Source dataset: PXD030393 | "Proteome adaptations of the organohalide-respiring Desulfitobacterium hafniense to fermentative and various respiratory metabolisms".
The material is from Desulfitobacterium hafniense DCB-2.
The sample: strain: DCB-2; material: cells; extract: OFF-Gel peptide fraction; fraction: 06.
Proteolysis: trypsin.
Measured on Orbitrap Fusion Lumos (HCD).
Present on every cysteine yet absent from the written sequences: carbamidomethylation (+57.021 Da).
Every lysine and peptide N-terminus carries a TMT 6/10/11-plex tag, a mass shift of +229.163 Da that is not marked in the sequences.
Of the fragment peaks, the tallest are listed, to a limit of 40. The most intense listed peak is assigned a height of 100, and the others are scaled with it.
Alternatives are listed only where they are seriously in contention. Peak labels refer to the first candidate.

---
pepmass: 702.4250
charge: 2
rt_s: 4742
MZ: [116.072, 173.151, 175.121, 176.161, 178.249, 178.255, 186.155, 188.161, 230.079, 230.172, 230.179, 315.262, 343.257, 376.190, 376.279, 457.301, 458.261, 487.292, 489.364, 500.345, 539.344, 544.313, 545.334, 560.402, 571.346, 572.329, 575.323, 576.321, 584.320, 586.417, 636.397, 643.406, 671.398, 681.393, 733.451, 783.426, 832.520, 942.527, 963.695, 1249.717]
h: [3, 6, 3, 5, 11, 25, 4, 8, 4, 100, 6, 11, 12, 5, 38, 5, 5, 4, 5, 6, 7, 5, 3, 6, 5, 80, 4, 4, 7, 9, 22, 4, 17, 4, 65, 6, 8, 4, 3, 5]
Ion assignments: y1+ at 376.279, y2+ at 539.344, y3+ at 636.397, y4+ at 733.451, y5+ at 832.520, b1+ at 343.257, b2+ at 457.301, b3+ at 572.329, b4+ at 671.398, a1+ at 315.262, a4+ at 643.406, int(ND) at 230.079, whole tag at 230.172
Ranking:
- INDVPPYK (99%)
Calculated mass: 1402.8226 Da | Error: +9.1 ppm | Explained intensity: 70% | Protein match: Spermidine/putrescine import ATP-binding protein PotA (potA, Q24XJ2) | Neutral mass: 1402.835 Da | Residues whose order the peaks leave open: none